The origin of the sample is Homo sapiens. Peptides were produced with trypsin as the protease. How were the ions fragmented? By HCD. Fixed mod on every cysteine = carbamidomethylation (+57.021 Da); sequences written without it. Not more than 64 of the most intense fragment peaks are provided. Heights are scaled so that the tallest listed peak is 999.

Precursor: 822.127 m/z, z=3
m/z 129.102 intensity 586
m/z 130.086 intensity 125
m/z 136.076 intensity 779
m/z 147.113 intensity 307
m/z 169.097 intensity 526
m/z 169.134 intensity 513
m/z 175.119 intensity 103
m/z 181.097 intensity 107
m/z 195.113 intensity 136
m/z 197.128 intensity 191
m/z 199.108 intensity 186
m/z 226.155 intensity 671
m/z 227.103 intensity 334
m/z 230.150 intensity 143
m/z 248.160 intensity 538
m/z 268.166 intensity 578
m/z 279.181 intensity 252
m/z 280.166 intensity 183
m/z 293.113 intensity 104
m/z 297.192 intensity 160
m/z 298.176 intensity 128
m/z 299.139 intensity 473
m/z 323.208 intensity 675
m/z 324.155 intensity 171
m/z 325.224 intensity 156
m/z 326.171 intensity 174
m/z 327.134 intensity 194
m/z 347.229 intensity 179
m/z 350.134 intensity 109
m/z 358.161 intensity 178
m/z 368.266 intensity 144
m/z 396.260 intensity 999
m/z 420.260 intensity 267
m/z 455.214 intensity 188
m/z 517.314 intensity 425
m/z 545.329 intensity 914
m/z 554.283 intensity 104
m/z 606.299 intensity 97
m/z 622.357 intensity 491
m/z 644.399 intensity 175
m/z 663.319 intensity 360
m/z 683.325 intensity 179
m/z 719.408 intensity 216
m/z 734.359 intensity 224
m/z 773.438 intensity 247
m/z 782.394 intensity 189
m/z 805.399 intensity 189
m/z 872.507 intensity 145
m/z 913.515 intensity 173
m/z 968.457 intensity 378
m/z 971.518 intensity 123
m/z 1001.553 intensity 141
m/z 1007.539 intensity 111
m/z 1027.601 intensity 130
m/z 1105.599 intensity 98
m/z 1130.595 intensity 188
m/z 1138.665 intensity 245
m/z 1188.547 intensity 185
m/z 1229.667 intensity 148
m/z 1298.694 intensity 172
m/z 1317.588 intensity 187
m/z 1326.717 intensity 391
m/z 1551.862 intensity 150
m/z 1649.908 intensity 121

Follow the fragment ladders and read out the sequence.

Precursor at m/z 822.127 and 3+, hence neutral mass 2463.359 Da.

y series, C-terminal end first, starting from the mass of water plus a proton (19.018):
y1 147.113: +128.095 = K
y2 248.160: +101.047 = T
y3 347.229: +99.069 = V
y5 545.329: +198.100 = a gap that could be P + T
y6 644.399: +99.070 = V
y7 773.438: +129.039 = E
y8 872.507: +99.069 = V
y9 1001.553: +129.046 = E
y10 1130.595: +129.042 = E
y11 1229.667: +99.072 = V
y12 1326.717: +97.050 = P
y14 1551.862: +225.145 = a gap that could be K + P
How far from the last y ion to MH+? 912.50 = an unresolved gap

b series from the N-terminal end, starting value H+ (1.007):
b2 226.155: +225.148 = a gap that could be K + P
b3 297.192: +71.037 = A
b4 396.260: +99.068 = V
b6 622.357: +226.097 = a gap that could be E + P
b7 719.408: +97.051 = P
b9 913.515: +194.107 = tentatively P + P
b11 1138.665: +225.150 = a gap that could be K + P

Reading, N- to C-terminus: (225.148 Da)AV(226.097 Da)P(194.107 Da)(225.150 Da)PVEEVEV(198.100 Da)VTK (unresolved stretches are given as masses).

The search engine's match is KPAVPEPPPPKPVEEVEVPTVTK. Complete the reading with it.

The gap of 225.148 is KP, calculated 225.148.
The gap of 226.097 is PE, calculated 226.095.
The gap of 194.107 is PP, calculated 194.106.
The gap of 225.150 is PK, calculated 225.148.
The gap of 198.100 is PT, calculated 198.100.
The whole peptide comes to 2463.362 Da, against 2463.359 measured.

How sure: near certain
Peaks accounted for: 396.260: b4; 545.329: y5; 323.208: internal PPK; 226.155: b2; 129.102: y1-18; 268.166: internal PAV; 248.160: y2; 169.097: internal PA; 169.134: internal VP-28; 622.357: b6; 517.314: internal PPPPK; 1326.717: y12; 227.103: internal PE; 147.113: y1; 420.260: internal PPPK; 279.181: b3-18; 773.438: y7; 1138.665: b11; 719.408: b7; 197.128: internal VP; 455.214: internal PVEE; 1130.595: y10; 199.108: internal PT; 280.166: b3-17; 683.325: internal PVEEVE; 347.229: y3; 358.161: internal VEE; 644.399: y6; 326.171: internal VPE; 913.515: b9; 324.155: internal PEP; 297.192: b3; 325.224: internal KPV; 1551.862: y14; 1229.667: y11; 872.507: y8; 368.266: a4; 230.150: y2-18; 1001.553: y9; 195.113: internal PP; 298.176: internal VPT; 130.086: y1-17; 181.097: internal PT-18; 554.283: internal PVEEV